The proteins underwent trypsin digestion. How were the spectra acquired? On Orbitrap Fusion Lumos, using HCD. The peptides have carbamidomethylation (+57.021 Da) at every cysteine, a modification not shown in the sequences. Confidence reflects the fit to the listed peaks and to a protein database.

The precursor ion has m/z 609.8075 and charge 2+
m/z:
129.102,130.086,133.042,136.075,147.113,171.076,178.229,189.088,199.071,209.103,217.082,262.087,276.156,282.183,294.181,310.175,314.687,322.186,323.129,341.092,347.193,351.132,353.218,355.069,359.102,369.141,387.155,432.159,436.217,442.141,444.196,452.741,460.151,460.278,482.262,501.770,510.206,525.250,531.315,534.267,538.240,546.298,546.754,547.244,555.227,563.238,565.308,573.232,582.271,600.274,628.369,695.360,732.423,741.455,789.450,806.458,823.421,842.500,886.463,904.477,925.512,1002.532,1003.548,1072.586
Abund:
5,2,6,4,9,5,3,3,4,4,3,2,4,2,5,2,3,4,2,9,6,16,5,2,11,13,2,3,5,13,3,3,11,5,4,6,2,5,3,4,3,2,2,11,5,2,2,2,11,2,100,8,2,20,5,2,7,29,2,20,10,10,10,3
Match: ESCTLPALAEK
Match probability: 75%
Alternative assignments: nothing close
Observed mass: 1217.600 Da
Interpreted peaks: 129.102 -> y1-H2O+, 130.086 -> y1-NH3+, 133.042 -> imm(C(cam)), 147.113 -> y1+, 189.088 -> a2+, 199.071 -> b2-H2O+, 217.082 -> b2+, 262.087 -> int(CT), 276.156 -> y2+, 282.183 -> int(LPA), 314.687 -> y6++, 347.193 -> y3+, 353.218 -> int(PALA), 359.102 -> b3-H2O+, 460.151 -> b4-H2O+, 460.278 -> y4+, 482.262 -> int(PALAE), 501.770 -> y9++, 531.315 -> y5+, 573.232 -> b5-H2O+, 628.369 -> y6+, 741.455 -> y7+, 842.500 -> y8+, 1002.532 -> y9+